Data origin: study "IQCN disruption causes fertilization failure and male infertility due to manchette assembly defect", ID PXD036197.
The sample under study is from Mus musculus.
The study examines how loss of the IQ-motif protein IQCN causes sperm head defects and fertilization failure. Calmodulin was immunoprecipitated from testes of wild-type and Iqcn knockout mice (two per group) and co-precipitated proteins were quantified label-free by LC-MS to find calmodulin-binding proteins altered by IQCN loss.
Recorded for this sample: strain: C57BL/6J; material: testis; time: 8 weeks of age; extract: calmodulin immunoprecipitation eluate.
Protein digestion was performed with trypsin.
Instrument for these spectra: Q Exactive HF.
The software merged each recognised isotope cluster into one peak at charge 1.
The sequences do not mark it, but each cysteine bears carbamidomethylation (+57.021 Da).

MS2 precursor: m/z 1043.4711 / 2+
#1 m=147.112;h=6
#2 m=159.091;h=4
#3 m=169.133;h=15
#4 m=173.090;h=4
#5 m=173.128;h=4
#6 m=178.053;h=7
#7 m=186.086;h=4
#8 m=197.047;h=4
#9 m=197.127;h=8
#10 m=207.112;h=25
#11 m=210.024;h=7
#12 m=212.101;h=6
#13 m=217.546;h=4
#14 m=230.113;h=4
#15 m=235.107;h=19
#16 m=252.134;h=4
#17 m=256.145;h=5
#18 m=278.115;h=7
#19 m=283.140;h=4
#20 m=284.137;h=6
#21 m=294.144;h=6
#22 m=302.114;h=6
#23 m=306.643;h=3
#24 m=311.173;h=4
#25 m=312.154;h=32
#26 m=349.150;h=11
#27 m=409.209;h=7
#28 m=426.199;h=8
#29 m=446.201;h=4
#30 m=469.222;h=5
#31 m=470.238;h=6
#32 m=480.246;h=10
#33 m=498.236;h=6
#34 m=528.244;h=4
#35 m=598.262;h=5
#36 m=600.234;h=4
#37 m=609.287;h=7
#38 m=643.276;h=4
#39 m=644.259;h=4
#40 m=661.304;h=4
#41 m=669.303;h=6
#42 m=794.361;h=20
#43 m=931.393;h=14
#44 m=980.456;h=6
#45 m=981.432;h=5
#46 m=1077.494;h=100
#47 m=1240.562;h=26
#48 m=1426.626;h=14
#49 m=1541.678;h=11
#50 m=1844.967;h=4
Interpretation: AYNPVDWYPWGQEAFDK
Chance of being right: 0.99
PTMs: none
Chemical formula: C100H128N22O28
Calculated monoisotopic mass: 2084.9268 Da
Precursor error: +0.4 ppm
Explained intensity: 80%
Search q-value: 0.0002
Observed mass: 2084.928 Da
Residues the ladder does not order: A1-Y2, G11-Q12, F15-D16
Annotation:
m/z 1077.49: y9
m/z 312.15: PVD internal
m/z 1240.56: y10
m/z 207.11: a2
m/z 794.36: y7
m/z 235.11: b2
m/z 169.13: PV-28 internal
m/z 1426.63: y11
m/z 1541.68: y12
m/z 349.15: b3
m/z 480.25: y4
m/z 197.13: PV internal
m/z 426.20: NPVD internal
m/z 409.21: y3
m/z 278.12: YN internal
m/z 609.29: y5
m/z 980.46: y8
m/z 147.11: y1
m/z 302.11: DW internal
m/z 212.10: NP internal
m/z 284.14: PW internal
m/z 498.24: PVDW internal
m/z 469.22: PWGQ internal
m/z 598.26: PWGQE internal
m/z 256.15: PW-28 internal
m/z 311.17: NPV internal
m/z 159.09: imm. W
m/z 528.24: b5-17
m/z 643.28: b6-17
m/z 186.09: GQ internal
m/z 446.20: b4